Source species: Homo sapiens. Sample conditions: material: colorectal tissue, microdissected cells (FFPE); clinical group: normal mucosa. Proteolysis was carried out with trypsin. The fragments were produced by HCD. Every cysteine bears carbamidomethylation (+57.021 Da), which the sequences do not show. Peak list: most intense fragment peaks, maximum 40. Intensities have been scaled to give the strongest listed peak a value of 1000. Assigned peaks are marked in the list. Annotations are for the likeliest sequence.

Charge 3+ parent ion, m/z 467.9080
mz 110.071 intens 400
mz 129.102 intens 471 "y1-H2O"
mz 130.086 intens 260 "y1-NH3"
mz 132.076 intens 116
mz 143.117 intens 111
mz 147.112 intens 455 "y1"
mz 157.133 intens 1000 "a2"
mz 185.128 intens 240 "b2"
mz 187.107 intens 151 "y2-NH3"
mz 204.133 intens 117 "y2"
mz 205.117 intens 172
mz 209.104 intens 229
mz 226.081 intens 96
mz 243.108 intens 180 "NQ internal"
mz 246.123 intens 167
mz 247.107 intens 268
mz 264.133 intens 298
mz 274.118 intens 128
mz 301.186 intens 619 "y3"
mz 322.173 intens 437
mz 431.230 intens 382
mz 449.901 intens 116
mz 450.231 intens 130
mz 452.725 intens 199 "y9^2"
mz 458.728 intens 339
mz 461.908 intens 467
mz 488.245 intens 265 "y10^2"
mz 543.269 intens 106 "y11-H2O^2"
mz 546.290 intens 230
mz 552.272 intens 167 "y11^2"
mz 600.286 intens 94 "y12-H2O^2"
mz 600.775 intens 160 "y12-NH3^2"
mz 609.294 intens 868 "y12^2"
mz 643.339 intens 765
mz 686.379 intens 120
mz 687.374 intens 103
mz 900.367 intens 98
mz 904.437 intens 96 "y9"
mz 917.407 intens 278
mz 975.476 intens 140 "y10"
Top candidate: AINQAGSRSSEPGK (99%)
Elemental formula: C56H96N20O22; Error: +1.0 ppm; Backbone bonds with an ion: 7 of 13